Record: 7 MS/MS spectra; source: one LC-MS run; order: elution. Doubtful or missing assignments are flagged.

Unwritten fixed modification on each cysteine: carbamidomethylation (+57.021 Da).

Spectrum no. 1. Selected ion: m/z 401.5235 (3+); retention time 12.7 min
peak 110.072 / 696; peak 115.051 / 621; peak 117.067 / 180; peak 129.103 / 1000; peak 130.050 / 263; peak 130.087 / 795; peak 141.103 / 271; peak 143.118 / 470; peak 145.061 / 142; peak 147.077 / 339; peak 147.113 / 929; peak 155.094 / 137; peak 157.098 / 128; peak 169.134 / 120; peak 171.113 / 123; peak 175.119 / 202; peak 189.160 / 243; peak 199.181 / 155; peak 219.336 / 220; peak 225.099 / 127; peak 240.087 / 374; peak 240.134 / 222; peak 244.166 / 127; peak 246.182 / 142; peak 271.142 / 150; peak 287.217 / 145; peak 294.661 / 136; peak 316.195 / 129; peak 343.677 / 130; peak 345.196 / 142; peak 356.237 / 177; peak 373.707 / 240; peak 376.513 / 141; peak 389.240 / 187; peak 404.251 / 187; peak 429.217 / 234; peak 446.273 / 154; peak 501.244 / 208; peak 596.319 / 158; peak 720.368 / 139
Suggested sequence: GGSGSHNW(ox)GTVK
Confidence: moderate, 70%
Lower-ranked matches: none found
Precursor neutral mass: 1201.549 Da
Annotation:
110.072,imm. H
115.051,b2
129.103,y1-H2O
130.087,y1-NH3
147.113,y1
246.182,y2
294.661,y5-H2O++
404.251,y4
429.217,y7++
501.244,y9++
720.368,y6

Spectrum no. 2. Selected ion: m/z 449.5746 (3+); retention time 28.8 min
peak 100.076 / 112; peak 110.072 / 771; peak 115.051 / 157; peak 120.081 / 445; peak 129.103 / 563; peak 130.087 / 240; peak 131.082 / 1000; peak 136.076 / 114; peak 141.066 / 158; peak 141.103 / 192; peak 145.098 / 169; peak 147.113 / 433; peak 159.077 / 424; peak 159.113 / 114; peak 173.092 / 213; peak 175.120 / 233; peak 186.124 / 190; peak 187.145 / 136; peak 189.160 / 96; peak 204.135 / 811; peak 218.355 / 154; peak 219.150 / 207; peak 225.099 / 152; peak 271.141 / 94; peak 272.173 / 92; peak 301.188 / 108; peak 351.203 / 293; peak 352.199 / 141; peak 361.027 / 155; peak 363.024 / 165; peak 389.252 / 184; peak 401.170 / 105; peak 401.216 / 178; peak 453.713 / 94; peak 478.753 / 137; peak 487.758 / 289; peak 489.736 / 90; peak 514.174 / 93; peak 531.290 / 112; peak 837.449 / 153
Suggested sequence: SATLHSFDVK(gg)K
Confidence: very strong, 99%
Lower-ranked matches: none found
Mass error: +2.2 ppm
Cleavages seen: 5 of 10
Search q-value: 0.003
Precursor neutral mass: 1345.702 Da
Order not fixed by the main ion series: S1-A2, T3-L4, S6-V9
Annotation:
110.072,imm. H
120.081,imm. F
129.103,y1-H2O
130.087,y1-NH3
131.082,a2
141.066,b2-H2O
145.098,int AT-CO
147.113,y1
159.077,b2
173.092,int AT
225.099,int HS
352.199,int TLH
389.252,y2
478.753,y7-H2O++
487.758,y7++
837.449,y6

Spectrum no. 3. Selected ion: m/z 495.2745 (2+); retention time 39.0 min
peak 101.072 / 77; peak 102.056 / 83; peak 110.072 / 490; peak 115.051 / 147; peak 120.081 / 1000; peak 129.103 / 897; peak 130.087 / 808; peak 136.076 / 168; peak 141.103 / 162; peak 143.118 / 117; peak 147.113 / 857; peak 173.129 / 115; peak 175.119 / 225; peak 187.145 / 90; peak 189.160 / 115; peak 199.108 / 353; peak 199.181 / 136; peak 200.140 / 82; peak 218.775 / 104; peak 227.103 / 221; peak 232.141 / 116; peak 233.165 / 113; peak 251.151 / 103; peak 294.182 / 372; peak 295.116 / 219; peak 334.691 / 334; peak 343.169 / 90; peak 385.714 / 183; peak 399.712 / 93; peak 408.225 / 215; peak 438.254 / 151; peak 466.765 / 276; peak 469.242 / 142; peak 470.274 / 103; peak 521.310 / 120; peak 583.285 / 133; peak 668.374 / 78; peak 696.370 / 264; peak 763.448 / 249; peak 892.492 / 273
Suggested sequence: PEK(gg)NLFK
Confidence: very strong, 99%
Lower-ranked matches: none found
Mass error: +0.3 ppm
Cleavages seen: 6 of 6
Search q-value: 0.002
Precursor neutral mass: 988.534 Da
Order not fixed by the main ion series: none
Annotation:
102.056,imm. E
120.081,imm. F
129.103,y1-H2O
130.087,y1-NH3
147.113,y1
199.108,a2
227.103,b2
294.182,y2
469.242,b3
470.274,int K(gg)NL
521.310,y4
583.285,b4
668.374,a5
696.370,b5
763.448,y5
892.492,y6

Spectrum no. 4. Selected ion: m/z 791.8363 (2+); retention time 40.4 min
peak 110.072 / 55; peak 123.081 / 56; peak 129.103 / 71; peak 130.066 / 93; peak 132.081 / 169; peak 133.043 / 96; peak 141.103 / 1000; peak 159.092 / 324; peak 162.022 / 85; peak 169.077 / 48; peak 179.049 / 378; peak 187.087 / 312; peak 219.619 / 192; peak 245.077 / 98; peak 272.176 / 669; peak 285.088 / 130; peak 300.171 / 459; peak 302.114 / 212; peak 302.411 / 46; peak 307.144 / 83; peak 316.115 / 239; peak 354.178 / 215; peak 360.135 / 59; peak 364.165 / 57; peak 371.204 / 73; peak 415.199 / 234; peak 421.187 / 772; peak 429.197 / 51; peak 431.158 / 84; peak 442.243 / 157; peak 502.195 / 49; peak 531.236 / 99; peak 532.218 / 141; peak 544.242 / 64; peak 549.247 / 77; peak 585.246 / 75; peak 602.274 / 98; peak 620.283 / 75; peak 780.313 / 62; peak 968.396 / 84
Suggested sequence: LWDEASTCAQK(gg)C
Confidence: very strong, 99%
Lower-ranked matches: none found
Mass error: +1.8 ppm
Cleavages seen: 9 of 11
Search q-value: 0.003
Precursor neutral mass: 1581.658 Da
Order not fixed by the main ion series: L1-W2, S6-T7
Annotation:
133.043,imm. C(cam)
159.092,imm. W
179.049,y1
245.077,int DE
272.176,a2
300.171,b2
302.114,int WD
316.115,int DEA
360.135,int CAQ
371.204,int QK(gg)
415.199,b3
421.187,y2
431.158,int WDE
442.243,int AQK(gg)
502.195,int WDEA
531.236,y3-H2O
532.218,y3-NH3
544.242,b4
549.247,y3
602.274,y4-H2O
620.283,y4
780.313,y5
968.396,y7

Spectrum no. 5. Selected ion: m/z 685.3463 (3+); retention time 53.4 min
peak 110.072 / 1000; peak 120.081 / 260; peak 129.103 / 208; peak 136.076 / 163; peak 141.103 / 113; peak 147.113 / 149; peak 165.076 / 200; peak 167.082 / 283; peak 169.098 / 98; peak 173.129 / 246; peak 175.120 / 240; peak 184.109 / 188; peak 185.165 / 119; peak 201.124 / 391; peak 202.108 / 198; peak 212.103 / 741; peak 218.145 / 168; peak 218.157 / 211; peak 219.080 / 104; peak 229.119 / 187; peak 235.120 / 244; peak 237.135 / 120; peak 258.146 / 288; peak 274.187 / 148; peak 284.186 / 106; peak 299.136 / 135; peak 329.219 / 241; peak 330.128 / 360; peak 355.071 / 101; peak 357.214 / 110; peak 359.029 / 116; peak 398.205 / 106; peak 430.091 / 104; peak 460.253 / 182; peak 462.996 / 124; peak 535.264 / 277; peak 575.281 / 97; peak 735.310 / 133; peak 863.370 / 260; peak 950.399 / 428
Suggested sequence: HPEK(gg)LATVLSGACDGEVR as its M+1 isotope
Confidence: strong, 90%
Lower-ranked matches: none found
Cleavages seen: 8 of 17
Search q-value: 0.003
Precursor neutral mass: 2053.017 Da (M+1 peak)
Order not fixed by the main ion series: H1-P2, E3-L9, G11-A12, G15-E16
Annotation:
110.072,imm. H
175.120,y1
235.120,b2
258.146,int LSG
274.187,y2
357.214,int VLSG
460.253,y4
575.281,y5
735.310,y6
863.370,y8
950.399,y9

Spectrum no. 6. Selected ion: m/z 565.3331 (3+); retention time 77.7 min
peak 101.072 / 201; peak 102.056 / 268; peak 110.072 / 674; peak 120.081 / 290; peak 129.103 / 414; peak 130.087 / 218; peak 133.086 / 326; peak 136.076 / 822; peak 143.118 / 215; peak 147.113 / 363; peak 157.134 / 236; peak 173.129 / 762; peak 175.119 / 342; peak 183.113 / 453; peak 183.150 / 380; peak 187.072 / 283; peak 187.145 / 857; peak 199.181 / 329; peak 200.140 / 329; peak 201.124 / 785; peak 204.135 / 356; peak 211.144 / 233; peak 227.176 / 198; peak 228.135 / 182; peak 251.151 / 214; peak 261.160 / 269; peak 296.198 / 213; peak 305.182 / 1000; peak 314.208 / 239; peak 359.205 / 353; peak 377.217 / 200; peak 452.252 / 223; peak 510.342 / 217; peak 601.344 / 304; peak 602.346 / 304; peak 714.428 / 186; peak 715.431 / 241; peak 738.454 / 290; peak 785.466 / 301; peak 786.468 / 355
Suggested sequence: ISLLADTK(gg)LDLHLK
Confidence: strong, 85%
Lower-ranked matches: none found
Mass error: +0.0 ppm
Cleavages seen: 5 of 13
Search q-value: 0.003
Precursor neutral mass: 1692.977 Da
Order not fixed by the main ion series: I1-S2, L4-K8, L9-D10, L11-L13
Annotation:
110.072,imm. H
129.103,y1-H2O
130.087,y1-NH3
147.113,y1
173.129,a2
183.113,b2-H2O
201.124,b2
296.198,b3-H2O
314.208,b3
510.342,y4
738.454,y6

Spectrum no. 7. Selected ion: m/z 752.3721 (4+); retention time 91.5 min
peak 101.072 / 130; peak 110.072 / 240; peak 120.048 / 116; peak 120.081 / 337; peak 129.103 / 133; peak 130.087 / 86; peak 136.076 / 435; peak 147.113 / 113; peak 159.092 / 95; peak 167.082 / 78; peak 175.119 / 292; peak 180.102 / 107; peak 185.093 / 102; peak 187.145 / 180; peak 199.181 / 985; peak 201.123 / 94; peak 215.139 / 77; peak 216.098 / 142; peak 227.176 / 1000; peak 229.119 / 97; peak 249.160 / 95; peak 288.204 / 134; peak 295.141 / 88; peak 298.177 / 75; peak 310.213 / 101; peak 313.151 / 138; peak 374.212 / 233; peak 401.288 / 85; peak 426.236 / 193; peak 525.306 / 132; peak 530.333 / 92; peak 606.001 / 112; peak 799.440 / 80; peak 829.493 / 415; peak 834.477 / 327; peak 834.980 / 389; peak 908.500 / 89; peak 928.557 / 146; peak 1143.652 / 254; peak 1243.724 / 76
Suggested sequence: LLVPSLMK(gg)FYTDVEHTGATSEFYDK as its M+1 isotope
Confidence: weak, 45%
Lower-ranked matches: none found
Precursor neutral mass: 3005.459 Da (M+1 peak)
Annotation:
110.072,imm. H
120.081,imm. F
129.103,y1-H2O
130.087,y1-NH3
136.076,imm. Y
147.113,y1
167.082,int PS-H2O
185.093,int PS
199.181,a2
201.123,int SL
227.176,b2
229.119,int VE
298.177,int PSL
310.213,int LVP
1143.652,b9

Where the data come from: The sample material stems from Homo sapiens. Recorded for this sample: strain: U2OS; material: cells; treatment: MG132 (proteasome inhibitor); dose: 10 µM; time: 4 h; medium: DMEM with 10% fetal bovine serum; extract: diGly (K-ε-GG) antibody enrichment; fraction: pool P2. Digested with trypsin. Fragment spectra were generated by HCD and measured on Q Exactive.